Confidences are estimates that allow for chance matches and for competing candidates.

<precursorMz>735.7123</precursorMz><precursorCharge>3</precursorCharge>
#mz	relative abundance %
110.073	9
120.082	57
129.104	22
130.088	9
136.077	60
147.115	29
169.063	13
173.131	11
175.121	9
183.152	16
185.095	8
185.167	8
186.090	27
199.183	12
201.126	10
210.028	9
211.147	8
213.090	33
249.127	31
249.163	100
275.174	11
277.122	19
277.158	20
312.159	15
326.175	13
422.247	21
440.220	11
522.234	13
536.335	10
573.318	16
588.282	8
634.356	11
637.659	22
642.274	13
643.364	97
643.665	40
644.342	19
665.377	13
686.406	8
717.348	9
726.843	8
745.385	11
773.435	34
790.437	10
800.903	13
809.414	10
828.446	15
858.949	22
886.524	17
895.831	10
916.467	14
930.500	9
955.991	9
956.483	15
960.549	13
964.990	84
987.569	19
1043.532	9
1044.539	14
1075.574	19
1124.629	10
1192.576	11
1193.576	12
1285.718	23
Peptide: YIPDVQSDYHTISLAQQAR
Estimated confidence: 99%
Next best: none
Calculated monoisotopic mass: 2204.0862 Da | Explained intensity: 43% | Cleavages seen: 12 of 18 | Observed mass: 2204.115 Da | Order taken from the database: Y1-I2, S7-Y9, A15-A18
Annotation:
y1	175.12
y5	573.32
y6	686.41
y7	773.44
y8	886.52
y9	987.57
y10	1124.63
y13++	745.39
y14++	809.41
y15++	858.95
y16++	916.47
y17++	964.99
y17+++	643.67
b2	277.16
y14-NH3++	800.90
y17-H2O++	955.99
y17-NH3++	956.48
a2	249.16
internal PDV	312.16
internal IPD	326.18
internal PDVQ	440.22
imm(H)	110.07
imm(Y)	136.08

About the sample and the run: Experimental condition: material: bacterial cells; medium: meat simulation medium; time: exponential growth phase. Proteolytic enzyme: trypsin. Fragmentation by HCD; spectra measured on Q Exactive HF-X.